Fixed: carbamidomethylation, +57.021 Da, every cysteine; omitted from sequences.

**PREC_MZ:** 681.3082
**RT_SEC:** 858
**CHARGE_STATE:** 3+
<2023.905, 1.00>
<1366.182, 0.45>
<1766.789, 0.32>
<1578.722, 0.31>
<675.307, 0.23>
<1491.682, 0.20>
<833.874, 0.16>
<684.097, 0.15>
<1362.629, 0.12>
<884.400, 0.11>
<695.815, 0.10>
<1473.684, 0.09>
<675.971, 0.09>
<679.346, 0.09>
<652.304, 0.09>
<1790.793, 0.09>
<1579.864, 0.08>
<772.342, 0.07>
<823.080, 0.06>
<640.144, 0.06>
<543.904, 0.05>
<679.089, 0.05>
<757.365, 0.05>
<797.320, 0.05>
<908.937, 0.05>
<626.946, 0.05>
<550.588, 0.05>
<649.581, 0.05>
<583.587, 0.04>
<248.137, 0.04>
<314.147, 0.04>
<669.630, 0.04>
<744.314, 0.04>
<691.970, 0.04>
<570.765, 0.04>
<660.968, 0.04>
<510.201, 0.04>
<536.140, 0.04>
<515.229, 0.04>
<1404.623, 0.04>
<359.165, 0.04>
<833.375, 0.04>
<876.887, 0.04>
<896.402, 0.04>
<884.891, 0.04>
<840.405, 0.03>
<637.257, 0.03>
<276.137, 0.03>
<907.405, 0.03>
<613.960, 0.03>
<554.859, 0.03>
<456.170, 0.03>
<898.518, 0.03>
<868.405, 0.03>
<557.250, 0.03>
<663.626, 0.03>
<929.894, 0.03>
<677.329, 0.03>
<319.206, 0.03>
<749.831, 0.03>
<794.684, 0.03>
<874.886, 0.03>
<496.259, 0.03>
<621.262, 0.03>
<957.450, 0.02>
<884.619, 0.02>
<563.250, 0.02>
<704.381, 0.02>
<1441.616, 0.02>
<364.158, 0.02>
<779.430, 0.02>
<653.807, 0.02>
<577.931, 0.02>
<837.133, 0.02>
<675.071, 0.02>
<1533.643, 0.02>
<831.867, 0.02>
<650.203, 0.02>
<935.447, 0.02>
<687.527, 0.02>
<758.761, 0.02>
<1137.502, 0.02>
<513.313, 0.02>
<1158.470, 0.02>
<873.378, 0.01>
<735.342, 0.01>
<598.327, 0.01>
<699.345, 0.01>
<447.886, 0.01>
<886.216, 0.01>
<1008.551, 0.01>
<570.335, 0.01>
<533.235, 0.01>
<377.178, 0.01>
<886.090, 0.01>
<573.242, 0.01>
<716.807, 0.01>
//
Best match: QFTSSTSYNRGDSTFESK
Reliability: 0.90
Mods: none; Elemental formula: C86H128N24O34; Error: +0.1 ppm; Intensity explained: 28%; Bonds covered: 6 of 17; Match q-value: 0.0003; Precursor neutral mass: 2040.903 Da
Annotation:
570.765	y10++
695.815	y12++ +SY
1491.682	y13 +T
1578.722	y14 +S
833.375	y15++ +S
1766.789	y16 +T
276.137	b2 +QF
377.178	b3 +T
652.304	b6 +SST
1473.684	y13-H2O
874.886	y16-H2O++
359.165	b3-H2O
533.235	b5-H2O
831.867	b15-NH3++
1790.793	b16-H2O
248.137	a2
675.307	p-H2O+++

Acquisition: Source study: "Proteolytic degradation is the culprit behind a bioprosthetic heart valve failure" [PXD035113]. Species sampled: Homo sapiens. The study asks which factors drive structural valve deterioration of bioprosthetic heart valves fixed with ethylene glycol diglycidyl ether (EGDE) instead of glutaraldehyde. Proteomes of EGDE-treated bioprosthetic valves explanted because of structural valve deterioration were compared with native aortic valves excised for calcific aortic valve disease. Peptides were produced with trypsin as the protease. These spectra were measured on maXis.